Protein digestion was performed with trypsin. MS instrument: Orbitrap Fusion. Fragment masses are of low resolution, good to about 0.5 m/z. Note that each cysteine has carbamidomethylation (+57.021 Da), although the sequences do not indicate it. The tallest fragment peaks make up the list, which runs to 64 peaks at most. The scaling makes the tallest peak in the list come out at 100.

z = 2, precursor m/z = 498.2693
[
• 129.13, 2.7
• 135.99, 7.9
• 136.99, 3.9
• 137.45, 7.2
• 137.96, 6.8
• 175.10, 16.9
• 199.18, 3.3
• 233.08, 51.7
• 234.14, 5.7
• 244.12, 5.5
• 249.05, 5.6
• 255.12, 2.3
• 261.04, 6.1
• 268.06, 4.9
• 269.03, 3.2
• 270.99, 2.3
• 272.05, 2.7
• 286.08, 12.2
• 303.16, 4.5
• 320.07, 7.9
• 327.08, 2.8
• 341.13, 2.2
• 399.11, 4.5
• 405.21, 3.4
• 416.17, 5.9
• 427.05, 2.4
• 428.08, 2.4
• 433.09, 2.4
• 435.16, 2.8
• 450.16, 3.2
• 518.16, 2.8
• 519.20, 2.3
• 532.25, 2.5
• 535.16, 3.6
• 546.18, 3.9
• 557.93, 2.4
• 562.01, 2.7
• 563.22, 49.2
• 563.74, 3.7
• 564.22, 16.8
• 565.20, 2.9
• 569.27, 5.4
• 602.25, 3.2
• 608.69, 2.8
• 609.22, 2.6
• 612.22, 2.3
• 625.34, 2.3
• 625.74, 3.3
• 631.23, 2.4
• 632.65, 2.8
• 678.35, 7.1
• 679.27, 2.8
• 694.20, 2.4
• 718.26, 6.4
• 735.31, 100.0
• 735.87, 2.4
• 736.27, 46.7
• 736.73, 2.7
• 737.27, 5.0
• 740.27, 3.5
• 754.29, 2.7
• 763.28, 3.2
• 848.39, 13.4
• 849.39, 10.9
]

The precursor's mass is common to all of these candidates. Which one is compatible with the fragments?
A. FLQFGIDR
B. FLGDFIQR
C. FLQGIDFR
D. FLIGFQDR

Option B. Tally of matched b and y ions: 4 for A, 9 for B, 4 for C and 5 for D.

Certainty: 0.99
Fragment annotation: 175.10 y1 | 233.08 a2 | 261.04 b2 | 286.08 y2-NH3 | 303.16 y2 | 416.17 y3 | 433.09 b4 | 563.22 y4 | 678.35 y5 | 679.27 y5+i | 718.26 y6-NH3 | 735.31 y6 | 848.39 y7